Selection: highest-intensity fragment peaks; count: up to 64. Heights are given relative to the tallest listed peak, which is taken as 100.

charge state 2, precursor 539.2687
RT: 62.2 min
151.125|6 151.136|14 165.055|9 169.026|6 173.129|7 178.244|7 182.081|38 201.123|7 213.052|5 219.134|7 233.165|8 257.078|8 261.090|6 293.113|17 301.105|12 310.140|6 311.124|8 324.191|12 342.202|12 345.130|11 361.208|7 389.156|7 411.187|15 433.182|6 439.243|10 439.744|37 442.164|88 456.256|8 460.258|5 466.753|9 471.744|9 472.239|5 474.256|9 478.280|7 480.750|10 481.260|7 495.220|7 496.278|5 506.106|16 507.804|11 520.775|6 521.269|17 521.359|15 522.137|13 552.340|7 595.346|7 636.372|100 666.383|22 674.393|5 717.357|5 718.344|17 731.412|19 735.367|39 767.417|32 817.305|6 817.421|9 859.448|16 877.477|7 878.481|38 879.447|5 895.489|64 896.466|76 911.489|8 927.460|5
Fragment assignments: 182.08 [y1 +Y] | 311.12 [y2 +E] | 442.16 [y3 +M] | 636.37 [b6] | 767.42 [b7 +M] | 293.11 [y2-H2O]
Proposed sequence: LPPNTIMEY
Match confidence: probable
Modifications: none
Formula: C49H76N10O15S
Theoretical neutral mass: 1076.5212 Da
Intensity explained: 28%
Species: Homo sapiens
Precursor neutral mass: 1076.523 Da
Residues whose order the peaks leave open: L1-I6
Probable second peptide in the scan: EVLPINTQY (2+), giving 310.14 [y2] | 342.20 [b3] | 411.19 [y3] | 552.34 [b5] | 666.38 [b6] | 735.37 [y6] | 895.49 [b8]

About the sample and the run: The sample derives from Homo sapiens. Recorded for this sample: material: CD34-enriched hematopoietic progenitor cells from mobilized blood; clinical group: benign (no hematological malignancy); extract: HLA class I peptides (W6/32 immunoaffinity); method: nano-LC-MS/MS, Orbitrap Fusion Lumos, CID, positive. No protease was used to prepare these peptides. Spectra were acquired by CID fragmentation.